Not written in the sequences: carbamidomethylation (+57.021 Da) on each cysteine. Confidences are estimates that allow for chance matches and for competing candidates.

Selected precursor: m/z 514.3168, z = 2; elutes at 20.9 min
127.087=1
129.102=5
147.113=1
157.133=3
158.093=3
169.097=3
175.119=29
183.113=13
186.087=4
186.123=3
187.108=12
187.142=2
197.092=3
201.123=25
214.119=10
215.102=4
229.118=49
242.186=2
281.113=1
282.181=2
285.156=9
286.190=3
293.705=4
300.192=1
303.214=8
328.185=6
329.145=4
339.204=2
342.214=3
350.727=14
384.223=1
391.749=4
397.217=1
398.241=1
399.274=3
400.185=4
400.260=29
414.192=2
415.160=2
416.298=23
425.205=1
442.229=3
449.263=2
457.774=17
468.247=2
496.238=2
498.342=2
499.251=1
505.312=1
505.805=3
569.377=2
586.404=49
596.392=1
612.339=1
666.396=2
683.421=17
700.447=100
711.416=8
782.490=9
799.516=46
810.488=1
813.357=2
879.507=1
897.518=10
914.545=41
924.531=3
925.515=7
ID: LDVNAVLKR
Match confidence: 0.99
Calculated monoisotopic mass: 1026.6186 Da | Bonds covered: 7 of 8 | Source protein: Protein DIA2 (DIA2, Q08496) | Organism: Saccharomyces cerevisiae | Neutral mass: 1026.619 Da | Termini: one end was not made by the enzyme
Assignments: y6 (700.447); b2 (229.118); y5 (586.404); y7 (799.516); y8 (914.545); y7 2+ (400.260); y1 (175.119); a2 (201.123); y3 (416.298); y8 2+ (457.774); y6-NH3 (683.421); y6 2+ (350.727); int. DV-CO (187.108); y8-NH3 (897.518); int. VN (214.119); int. VNA (285.156); y7-NH3 (782.490); y2 (303.214); b3 (328.185); y7-NH3 2+ (391.749); int. DVNA (400.185); int. DV (215.102); int. DVN (329.145); int. NA (186.087); y5 2+ (293.705); p-NH3 2+ (505.805); y6-NH3 2+ (342.214); y3-NH3 (399.274); y2-NH3 (286.190); y1-NH3 (158.093); b4 (442.229); int. VN-CO (186.123); y8-NH3 2+ (449.263); y5-NH3 (569.377); int. LK (242.186); y4-NH3 (498.342); b5-NH3 (496.238); a3 (300.192); int. NAVL (398.241); p-H2O 2+ (505.312); int. VNAV (384.223); b6 (612.339); b4-NH3 (425.205)

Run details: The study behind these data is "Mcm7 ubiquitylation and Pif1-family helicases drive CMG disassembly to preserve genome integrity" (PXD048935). The sample analysed here came from Saccharomyces cerevisiae. Proteins were subjected to digestion with trypsin. Acquisition instrument: Orbitrap Exploris 480.